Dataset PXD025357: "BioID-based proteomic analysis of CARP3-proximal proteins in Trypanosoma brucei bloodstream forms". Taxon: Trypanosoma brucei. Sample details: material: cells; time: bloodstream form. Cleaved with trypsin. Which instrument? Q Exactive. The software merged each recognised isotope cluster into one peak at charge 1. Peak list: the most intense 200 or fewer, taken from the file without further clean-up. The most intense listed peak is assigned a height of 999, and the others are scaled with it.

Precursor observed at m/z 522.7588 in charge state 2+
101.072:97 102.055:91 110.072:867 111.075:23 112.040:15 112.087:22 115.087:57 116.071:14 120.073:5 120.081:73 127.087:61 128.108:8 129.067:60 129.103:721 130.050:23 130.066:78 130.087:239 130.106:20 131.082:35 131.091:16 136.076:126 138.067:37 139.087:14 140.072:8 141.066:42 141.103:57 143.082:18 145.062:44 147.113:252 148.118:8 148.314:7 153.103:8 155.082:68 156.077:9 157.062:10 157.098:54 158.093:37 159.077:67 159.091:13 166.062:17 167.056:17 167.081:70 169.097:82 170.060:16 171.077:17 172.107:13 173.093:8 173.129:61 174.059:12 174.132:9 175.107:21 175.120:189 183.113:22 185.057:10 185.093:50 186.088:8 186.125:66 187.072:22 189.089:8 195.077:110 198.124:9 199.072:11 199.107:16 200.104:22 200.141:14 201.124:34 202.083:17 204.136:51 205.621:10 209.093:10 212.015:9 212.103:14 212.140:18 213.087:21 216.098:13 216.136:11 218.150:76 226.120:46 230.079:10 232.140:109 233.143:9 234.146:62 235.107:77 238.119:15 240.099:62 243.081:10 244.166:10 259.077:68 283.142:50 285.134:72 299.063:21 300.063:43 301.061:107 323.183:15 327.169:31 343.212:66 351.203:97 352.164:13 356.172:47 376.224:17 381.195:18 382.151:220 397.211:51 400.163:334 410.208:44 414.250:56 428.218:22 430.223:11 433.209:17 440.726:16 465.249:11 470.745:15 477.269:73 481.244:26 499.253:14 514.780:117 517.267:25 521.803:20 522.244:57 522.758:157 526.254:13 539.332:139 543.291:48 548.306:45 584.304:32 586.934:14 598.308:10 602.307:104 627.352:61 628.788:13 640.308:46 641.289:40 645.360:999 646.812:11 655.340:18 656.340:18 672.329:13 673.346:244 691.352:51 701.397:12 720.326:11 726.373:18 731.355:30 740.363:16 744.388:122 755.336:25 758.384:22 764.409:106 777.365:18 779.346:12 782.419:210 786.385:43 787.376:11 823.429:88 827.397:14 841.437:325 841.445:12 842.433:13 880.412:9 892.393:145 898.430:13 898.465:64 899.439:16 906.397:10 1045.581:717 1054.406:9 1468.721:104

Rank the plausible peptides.
DFHPATGTAK (prob. 0.99)

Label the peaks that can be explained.
645.360 y7 | 110.072 imm. H | 129.103 y1-H2O | 400.163 b3 | 147.113 y1 | 130.087 y1-NH3 | 382.151 b3-H2O | 782.419 y8 | 522.758 precursor^2 | 764.409 y8-H2O | 235.107 a2 | 218.150 y2 | 477.269 y5 | 120.081 imm. F | 627.352 y7-H2O | 548.306 y6 | 201.124 y2-NH3 | 327.169 int PATG | 111.075 imm. H+i | 428.218 int PATGT | 376.224 y4 | 131.091 y1-NH3+i | 323.183 y7^2 | 499.253 int PATGTA | 200.141 y2-H2O | 465.249 y9^2 | 148.118 y1+i